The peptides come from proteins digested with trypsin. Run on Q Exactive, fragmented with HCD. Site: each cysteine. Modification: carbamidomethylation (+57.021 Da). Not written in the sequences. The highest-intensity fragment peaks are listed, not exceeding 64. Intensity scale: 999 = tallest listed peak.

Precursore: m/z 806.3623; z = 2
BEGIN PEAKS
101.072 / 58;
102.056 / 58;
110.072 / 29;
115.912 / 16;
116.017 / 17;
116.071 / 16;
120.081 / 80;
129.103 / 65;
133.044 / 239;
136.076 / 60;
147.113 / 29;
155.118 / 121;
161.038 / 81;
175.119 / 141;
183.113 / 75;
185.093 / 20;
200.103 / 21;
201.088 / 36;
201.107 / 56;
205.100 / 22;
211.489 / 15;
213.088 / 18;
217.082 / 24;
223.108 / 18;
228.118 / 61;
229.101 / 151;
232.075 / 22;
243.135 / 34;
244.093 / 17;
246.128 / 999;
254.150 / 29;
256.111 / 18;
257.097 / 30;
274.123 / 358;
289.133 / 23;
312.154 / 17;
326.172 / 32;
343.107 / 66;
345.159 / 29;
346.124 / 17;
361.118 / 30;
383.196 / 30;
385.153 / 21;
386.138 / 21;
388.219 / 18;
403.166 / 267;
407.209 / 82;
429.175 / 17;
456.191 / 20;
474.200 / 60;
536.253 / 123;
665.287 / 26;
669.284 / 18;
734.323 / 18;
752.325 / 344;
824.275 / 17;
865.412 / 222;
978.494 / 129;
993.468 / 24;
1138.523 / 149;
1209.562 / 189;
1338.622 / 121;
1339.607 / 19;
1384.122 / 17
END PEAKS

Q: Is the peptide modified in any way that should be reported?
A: Modifications to report: none.

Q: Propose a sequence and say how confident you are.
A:
  CLEACLISEETMR, confident

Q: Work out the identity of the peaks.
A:
imm E	102.056
a1	133.044
y1	175.119
internal EA	201.088
internal SE	217.082
internal AC	232.075
internal LE	243.135
a2	246.128
b2-H2O	256.111
b2	274.123
y2-NH3	289.133
internal EAC-H2O	343.107
internal ACL	345.159
internal SEE	346.124
internal EAC	361.118
b3-H2O	385.153
b3	403.166
y3	407.209
b4-H2O	456.191
b4	474.200
y4	536.253
y5	665.287
y6-H2O	734.323
y6	752.325
y7	865.412
y8	978.494
y9	1138.523
y10	1209.562
y11	1338.622